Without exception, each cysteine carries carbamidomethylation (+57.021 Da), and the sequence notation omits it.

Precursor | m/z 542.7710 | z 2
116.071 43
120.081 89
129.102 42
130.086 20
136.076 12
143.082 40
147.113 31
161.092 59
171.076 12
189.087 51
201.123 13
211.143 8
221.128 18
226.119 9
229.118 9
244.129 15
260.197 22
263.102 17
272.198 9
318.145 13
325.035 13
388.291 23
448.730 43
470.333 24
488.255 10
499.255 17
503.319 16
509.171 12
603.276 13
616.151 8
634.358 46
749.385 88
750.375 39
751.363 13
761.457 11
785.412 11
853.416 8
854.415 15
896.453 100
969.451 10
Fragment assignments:
147.11,y1 +K
260.20,y2 +L
388.29,y3 +K
503.32,y4 +D
634.36,y5 +M
749.39,y6 +D
896.45,y7 +F
448.73,y7(2+)
499.26,y8(2+) +T
189.09,b2 +ST
129.10,y1-H2O
130.09,y1-NH3
171.08,b2-H2O
318.15,b3-H2O
161.09,a2
244.13,int. DK
263.10,int. FD
488.26,int. MDKL
509.17,int. FDMD
120.08,Imm-F
Candidates, best first: {"STFDMDKLK": "near certain, 99%"}
Precursor error: +0.4 ppm; Share of listed intensity explained: 69%; Species: Homo sapiens; Observed mass: 1083.527 Da; Residues whose order the peaks leave open: none

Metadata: The analysed material came from Homo sapiens. The data were collected using HCD fragmentation.